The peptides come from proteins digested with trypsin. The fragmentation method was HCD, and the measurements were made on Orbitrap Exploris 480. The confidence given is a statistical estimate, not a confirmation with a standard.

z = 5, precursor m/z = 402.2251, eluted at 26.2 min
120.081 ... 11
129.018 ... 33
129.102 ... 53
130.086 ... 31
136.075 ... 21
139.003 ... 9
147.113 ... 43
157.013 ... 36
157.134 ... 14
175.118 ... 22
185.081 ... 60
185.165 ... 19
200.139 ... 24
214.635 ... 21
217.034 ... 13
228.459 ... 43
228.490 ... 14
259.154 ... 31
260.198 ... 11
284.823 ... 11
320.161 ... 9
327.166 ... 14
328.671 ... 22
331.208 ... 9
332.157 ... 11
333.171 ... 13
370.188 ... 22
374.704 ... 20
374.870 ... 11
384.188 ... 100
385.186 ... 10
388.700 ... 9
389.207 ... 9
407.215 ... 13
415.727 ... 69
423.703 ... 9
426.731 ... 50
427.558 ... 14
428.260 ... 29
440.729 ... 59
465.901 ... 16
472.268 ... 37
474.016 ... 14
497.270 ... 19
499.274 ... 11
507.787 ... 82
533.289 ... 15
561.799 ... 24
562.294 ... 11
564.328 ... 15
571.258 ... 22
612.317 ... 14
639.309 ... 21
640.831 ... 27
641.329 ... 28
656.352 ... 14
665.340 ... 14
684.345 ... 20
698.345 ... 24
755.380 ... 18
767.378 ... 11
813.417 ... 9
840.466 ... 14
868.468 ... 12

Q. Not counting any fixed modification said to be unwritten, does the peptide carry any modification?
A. No, none to report.

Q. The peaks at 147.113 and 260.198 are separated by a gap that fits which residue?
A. The peaks are 113.085 apart, matching leucine or isoleucine (L/I) with residue mass 113.084.

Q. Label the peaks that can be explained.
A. y(1) +K (147.113), y(2) +L (260.198), y(7)^2+ (415.727), y(8)^2+ +I (472.268), y(9)^2+ +A (507.787), y(10)^2+ +L (564.328), b(5) (639.309), b(5)^2+ (320.161), b(6)^2+ +Q (384.188), b(7)^2+ +I (440.729), b(8)^2+ +L (497.270), y(1)-18 (129.102), y(1)-17 (130.086), y(7)-17 (813.417), y(7)-17^2+ (407.215), y(9)-17^2+ (499.274), a(2) (200.139)

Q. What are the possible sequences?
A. {"NIHHHQILAINRGENLK": 0.99}

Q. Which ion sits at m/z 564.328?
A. What appears at m/z 564.328 is y(10)^2+, namely the last 10 residues (LAINRGENLK), charge 2+.

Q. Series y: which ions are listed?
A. y1, y2, y7, y8, y9 and y10.